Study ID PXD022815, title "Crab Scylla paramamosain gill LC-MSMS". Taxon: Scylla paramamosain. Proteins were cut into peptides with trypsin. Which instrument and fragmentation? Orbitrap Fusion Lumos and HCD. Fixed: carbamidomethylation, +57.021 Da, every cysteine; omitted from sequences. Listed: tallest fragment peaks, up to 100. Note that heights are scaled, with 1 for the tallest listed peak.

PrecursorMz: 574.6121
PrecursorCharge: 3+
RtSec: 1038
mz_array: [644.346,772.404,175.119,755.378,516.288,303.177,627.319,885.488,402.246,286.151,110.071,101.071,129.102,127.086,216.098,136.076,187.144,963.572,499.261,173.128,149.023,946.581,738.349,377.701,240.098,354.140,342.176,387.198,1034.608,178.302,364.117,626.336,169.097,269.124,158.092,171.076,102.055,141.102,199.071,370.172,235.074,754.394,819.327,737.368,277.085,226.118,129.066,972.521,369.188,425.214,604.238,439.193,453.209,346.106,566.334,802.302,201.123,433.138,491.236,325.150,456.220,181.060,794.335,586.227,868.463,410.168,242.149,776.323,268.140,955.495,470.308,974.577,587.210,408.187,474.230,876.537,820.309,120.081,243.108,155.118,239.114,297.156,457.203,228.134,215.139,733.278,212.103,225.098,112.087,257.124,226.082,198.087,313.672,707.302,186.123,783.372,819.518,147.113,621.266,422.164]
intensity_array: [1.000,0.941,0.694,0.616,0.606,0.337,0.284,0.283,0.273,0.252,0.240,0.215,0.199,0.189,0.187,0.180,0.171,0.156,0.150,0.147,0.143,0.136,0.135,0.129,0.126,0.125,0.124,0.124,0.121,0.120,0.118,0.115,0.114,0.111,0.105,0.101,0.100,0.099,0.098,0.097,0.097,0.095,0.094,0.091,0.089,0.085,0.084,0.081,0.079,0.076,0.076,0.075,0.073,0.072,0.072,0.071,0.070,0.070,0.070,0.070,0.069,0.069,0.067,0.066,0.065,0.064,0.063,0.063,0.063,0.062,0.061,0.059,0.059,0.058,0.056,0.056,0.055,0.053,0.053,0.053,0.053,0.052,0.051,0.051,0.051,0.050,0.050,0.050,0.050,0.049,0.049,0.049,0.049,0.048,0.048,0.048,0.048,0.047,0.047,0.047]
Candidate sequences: {"TNK[+43.0058]SM[+15.9949]ESLQQNVQR": "probable"}
PTMs: carbamylation on K3 and oxidation on M5 | Formula: C67H116N24O27S | Mass error: -1.0 ppm | Backbone bonds with an ion: 12 of 13 | Precursor neutral mass: 1720.814 Da | Order not fixed by the main ion series: T1-N2
Assignments: 101.071 is imm Q | 102.055 is imm E | 112.087 is imm R-NH3 | 158.092 is y1-NH3+ | 173.128 is int. SL-CO | 175.119 is y1+ | 198.087 is b2-H2O+ | 199.071 is b2-NH3+ | 201.123 is int. SL | 216.098 is b2+ | 228.134 is int. VQ | 235.074 is int. SM[+15.9949] | 242.149 is int. LQ | 243.108 is int. QN | 257.124 is int. QQ | 277.085 is int. M[+15.9949]E | 286.151 is y2-NH3+ | 303.177 is y2+ | 342.176 is int. QNV | 346.106 is int. SM[+15.9949]E-H2O | 364.117 is int. SM[+15.9949]E | 369.188 is b3-H2O+ | 370.172 is b3-NH3+ | 387.198 is b3+ | 402.246 is y3+ | 410.168 is b7-H2O++ | 456.220 is b4-H2O+ | 457.203 is b4-NH3+ | 474.230 is b4+ | 499.261 is y4-NH3+ | 516.288 is y4+ | 604.238 is b5-NH3+ | 621.266 is b5+ | 627.319 is y5-NH3+ | 644.346 is y5+ | 733.278 is b6-NH3+ | 755.378 is y6-NH3+ | 772.404 is y6+ | 819.327 is b7-H2O+ | 820.309 is b7-NH3+ | 868.463 is y7-NH3+ | 885.488 is y7+ | 955.495 is y8-NH3+ | 972.521 is y8+